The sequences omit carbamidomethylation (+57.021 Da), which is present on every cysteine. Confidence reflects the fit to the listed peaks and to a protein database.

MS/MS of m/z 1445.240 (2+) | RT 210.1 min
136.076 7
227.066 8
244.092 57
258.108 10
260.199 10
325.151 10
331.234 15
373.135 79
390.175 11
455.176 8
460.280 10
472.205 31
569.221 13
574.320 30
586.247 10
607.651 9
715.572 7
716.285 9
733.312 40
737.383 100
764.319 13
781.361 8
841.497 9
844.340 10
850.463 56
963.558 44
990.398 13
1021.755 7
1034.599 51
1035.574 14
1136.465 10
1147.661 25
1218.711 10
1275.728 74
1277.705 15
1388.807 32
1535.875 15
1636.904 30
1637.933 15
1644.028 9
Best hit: DQEVNFQEYVTFLGALALIYNEALK via the M+1 peak
ID confidence: 85%
Mods: none | Chemical formula: C134H202N30O41 | Calculated monoisotopic mass: 2887.4644 Da | Intensity explained: 88% | Bond coverage: 20 of 24 | Protein: Protein S100-A6 (S100A6, P06703) | Protein positions: 65-89 | Protein's organism: Homo sapiens
Identified fragments: 136.076: imm(Y) | 227.066: b2-NH3 | 244.092: b2 | 258.108: internal-QE | 260.199: y2 | 331.234: y3 | 373.135: b3 | 390.175: internal-NFQ | 455.176: b4-NH3 | 460.280: y4 | 472.205: b4 | 569.221: b5-NH3 | 574.320: y5 | 586.247: b5 | 716.285: b6-NH3 | 733.312: b6 | 737.383: y6 | 844.340: b7-NH3 | 850.463: y7 | 963.558: y8 | 990.398: b8 | 1034.599: y9 | 1136.465: b9-NH3 | 1147.661: y10 | 1218.711: y11 | 1275.728: y12 | 1388.807: y13 | 1535.875: y14 | 1636.904: y15

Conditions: The biological source of the sample is Homo sapiens. Sample details: material: prostate tissue, FFPE radical prostatectomy; method: Super-SILAC spike-in standard, Q Exactive; extract: whole cell protein extract, FASP digest, SAX fractionation. Digest: trypsin. Peptide fragmentation: HCD.